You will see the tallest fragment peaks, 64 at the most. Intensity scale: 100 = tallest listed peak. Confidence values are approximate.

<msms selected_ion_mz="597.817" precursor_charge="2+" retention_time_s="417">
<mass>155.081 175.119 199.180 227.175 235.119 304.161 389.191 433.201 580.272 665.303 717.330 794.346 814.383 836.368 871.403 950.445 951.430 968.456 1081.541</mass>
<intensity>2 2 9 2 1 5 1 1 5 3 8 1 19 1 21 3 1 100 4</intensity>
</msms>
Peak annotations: 175.119: y1 +R, 304.161: y2 +E, 433.201: y3 +E, 580.272: y4 +F, 717.330: y5 +H, 814.383: y6 +P, 871.403: y7 +G, 968.456: y8 +P, 1081.541: y9 +L, 227.175: b2 +IL, 950.445: y8-18, 951.430: y8-17, 199.180: a2, 155.081: internal-PG, 235.119: internal-PH, 389.191: internal-PGPH, 665.303: internal-PGPHFE
Putative peptide: ILPGPHFEER
Match confidence: confident
Modifications: none
Molecular formula: C55H83N15O15
Calculated mass: 1193.6193 Da
Cleavages seen: 9 of 9
Residues the ladder does not order: none

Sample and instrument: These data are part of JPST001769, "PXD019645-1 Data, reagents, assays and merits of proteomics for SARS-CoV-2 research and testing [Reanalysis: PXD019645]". The proteins were cleaved with trypsin. These spectra were measured on Orbitrap Fusion Lumos.